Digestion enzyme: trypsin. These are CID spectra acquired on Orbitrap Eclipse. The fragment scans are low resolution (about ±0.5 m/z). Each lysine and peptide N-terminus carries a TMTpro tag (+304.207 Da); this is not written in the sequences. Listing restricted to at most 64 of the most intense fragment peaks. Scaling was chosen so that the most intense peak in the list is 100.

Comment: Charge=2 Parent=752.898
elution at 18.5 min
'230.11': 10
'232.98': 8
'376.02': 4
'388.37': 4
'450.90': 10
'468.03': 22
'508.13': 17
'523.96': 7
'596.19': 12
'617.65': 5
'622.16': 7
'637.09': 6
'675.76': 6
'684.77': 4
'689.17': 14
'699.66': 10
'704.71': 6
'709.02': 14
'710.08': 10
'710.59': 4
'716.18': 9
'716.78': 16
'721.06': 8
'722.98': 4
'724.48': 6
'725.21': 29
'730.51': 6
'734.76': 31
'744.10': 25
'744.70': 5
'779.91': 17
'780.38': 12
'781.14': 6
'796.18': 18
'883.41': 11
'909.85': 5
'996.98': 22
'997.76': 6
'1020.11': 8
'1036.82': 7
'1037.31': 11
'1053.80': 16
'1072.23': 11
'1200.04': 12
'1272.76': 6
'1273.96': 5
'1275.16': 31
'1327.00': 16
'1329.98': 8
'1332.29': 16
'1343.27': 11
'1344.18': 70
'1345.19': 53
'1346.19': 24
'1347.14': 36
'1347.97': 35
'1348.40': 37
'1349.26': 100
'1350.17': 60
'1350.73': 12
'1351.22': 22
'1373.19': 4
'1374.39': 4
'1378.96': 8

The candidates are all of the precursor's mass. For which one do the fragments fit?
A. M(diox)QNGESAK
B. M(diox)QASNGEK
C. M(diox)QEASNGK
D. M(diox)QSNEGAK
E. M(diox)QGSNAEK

It's C: M(diox)QEASNGK. Matching the b and y ions to the spectrum gives 6 for A, 7 for B, 13 for C, 5 for D and 5 for E.

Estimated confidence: 90%
Peak identities: 508.13 y2; 622.16 y3; 780.38 y5; 468.03 b1; 596.19 b2; 725.21 b3; 796.18 b4; 1037.31 y7 or b7-NH3